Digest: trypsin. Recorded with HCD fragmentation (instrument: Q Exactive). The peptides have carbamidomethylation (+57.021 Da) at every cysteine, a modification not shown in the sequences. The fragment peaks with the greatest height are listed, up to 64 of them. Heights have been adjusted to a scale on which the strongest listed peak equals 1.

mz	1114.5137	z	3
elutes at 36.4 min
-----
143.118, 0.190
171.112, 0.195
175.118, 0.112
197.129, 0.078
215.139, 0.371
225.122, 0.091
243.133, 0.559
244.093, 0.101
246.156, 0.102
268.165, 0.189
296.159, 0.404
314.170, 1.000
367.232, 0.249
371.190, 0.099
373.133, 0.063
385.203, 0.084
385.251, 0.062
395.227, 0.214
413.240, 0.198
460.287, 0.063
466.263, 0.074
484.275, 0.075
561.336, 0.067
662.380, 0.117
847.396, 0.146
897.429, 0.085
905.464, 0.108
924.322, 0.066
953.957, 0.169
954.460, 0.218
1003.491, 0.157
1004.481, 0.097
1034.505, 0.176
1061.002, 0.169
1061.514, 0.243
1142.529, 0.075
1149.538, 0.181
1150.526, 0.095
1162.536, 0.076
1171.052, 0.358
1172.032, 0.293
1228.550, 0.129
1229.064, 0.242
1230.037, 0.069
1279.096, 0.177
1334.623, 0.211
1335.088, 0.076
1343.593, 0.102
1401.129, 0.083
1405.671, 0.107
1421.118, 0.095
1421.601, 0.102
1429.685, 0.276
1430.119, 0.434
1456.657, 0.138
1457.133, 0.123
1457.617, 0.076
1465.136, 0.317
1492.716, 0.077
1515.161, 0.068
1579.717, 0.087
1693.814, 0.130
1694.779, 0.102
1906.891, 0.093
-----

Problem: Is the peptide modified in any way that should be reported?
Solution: No.

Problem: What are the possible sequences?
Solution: ELAVAGDETDGYDVNVNSSAGKDENETTTLAR
How sure: 99%

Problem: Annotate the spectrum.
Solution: 143.118 [internal-AV-CO]; 171.112 [internal-AV]; 175.118 [y1]; 215.139 [a2]; 225.122 [b2-H2O]; 243.133 [b2]; 244.093 [internal-EN]; 246.156 [y2]; 296.159 [b3-H2O]; 314.170 [b3]; 373.133 [internal-ENE]; 395.227 [b4-H2O]; 413.240 [b4]; 460.287 [y4]; 466.263 [b5-H2O]; 484.275 [b5]; 561.336 [y5]; 662.380 [y6]; 847.396 [y16^2]; 905.464 [y8]; 953.957 [y18^2]; 954.460 [y18^2 isotope]; 1003.491 [y19^2]; 1034.505 [y9]; 1061.002 [y20^2]; 1142.529 [y21^2]; 1149.538 [y10]; 1162.536 [y22-NH3^2]; 1171.052 [y22^2]; 1228.550 [y23^2]; 1279.096 [y24^2]; 1334.623 [y25-H2O^2]; 1335.088 [y25-NH3^2]; 1343.593 [y25^2]; 1401.129 [y26^2]; 1405.671 [y13]; 1421.118 [y27-NH3^2]; 1456.657 [y28-NH3^2]; 1465.136 [y28^2]; 1492.716 [y14]; 1693.814 [y16]; 1906.891 [y18]